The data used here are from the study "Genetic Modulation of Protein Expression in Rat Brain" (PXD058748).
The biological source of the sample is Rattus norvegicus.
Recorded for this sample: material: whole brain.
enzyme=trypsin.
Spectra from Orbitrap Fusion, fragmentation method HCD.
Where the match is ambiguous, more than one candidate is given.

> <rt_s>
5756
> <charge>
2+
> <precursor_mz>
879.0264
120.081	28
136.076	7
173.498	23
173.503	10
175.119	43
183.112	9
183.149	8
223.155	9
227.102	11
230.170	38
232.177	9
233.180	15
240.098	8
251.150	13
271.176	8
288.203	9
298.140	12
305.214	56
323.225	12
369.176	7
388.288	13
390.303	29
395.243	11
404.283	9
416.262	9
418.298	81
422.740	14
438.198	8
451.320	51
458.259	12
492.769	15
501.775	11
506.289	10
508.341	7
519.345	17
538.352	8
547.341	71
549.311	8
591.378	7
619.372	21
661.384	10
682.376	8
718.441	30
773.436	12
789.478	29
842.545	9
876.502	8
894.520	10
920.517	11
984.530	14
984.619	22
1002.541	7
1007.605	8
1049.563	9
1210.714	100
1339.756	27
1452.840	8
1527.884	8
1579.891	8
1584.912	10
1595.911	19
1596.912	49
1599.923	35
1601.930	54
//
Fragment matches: 175.12 y1 | 288.20 y2 | 416.26 y3 | 842.55 y7 | 984.62 y9 | 1210.71 y11 | 1339.76 y12 | 418.30 b1 | 547.34 b2 | 773.44 b4 | 1002.54 b7 | 271.18 y2-NH3 | 984.53 b7-H2O | 390.30 a1 | 519.35 a2 | 298.14 PEA internal | 369.18 PEAA internal | 305.21 tag ion
Candidate sequences:
  [TMTpro]-LEPEAASLLLQLR | secure, 99%
Modified residues: a TMTpro tag on the N-terminus
Calculated monoisotopic mass: 1756.0419 Da
Precursor error: -2.1 ppm
Intensity explained: 43%
Cleavages seen: 8 of 12
Protein: 3'-5' RNA helicase YTHDC2 (Ythdc2, A0A8I5ZKH1)
Position in protein: 1119-1131
Species: Rattus norvegicus
Order not shown by the fragments: P3-E4